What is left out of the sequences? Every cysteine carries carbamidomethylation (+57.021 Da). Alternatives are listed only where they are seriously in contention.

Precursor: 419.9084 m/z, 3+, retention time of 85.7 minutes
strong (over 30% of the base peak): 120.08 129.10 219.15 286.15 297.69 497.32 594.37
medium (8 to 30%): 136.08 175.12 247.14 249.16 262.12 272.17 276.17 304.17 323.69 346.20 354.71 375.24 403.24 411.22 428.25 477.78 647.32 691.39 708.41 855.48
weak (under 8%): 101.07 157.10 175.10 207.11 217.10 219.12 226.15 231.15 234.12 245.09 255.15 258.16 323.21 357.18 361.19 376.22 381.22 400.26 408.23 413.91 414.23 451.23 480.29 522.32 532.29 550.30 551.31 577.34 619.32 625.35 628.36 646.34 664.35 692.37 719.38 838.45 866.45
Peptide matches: {"(+27.99)-KFVFNPPKPR": "90%"}
Formula: C61H92N16O13
Share of listed intensity explained: 88%
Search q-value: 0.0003
Protein: Cytochrome c1, heme protein, mitochondrial (CYT1, P07143)
Species: Saccharomyces cerevisiae
Neutral mass: 1256.703 Da
Order taken from the database: none
Peak assignments: immonium F 120.08, a1 129.10, b1 157.10, y1 175.12, int(FV-CO) 219.15, int(PK) 226.15, int(FN-CO) 234.12, int(FV) 247.14, y4²⁺ 249.16, y2-NH3 255.15, int(FN) 262.12, y2 272.17, a2 276.17, b2-H2O 286.15, y5²⁺ 297.69, b2 304.17, int(PPK) 323.21, y6-NH3²⁺ 346.20, y6²⁺ 354.71, int(VFN) 361.19, a3 375.24, y3 400.26, b3 403.24, p-H2O³⁺ 413.91, p-NH3³⁺ 414.23, y7²⁺ 428.25, y8²⁺ 477.78, y4-NH3 480.29, y4 497.32, b4-H2O 532.29, b4 550.30, y9²⁺ 551.31, y5-NH3 577.34, y5 594.37, b5-H2O 646.34, b5-NH3 647.32, b5 664.35, y6-NH3 691.39, y6 708.41, y7-NH3 838.45, y7 855.48

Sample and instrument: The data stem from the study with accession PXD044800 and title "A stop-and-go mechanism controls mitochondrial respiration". The sample is from Saccharomyces cerevisiae. The study asks how assembly of respiratory complex IV and ATP synthase (complex V) is coordinated in yeast mitochondria, identifying the protein Mra1 as a brake on complex IV assembly. Mitochondria from wild-type and knockout yeast were analysed by complexome profiling (blue-native gel slices) and by differential label-free proteomics of triplicate mitochondrial preparations. The sample: material: mitochondria. Proteolytic enzyme: trypsin. Measurements were performed with Orbitrap Exploris 480 as the instrument.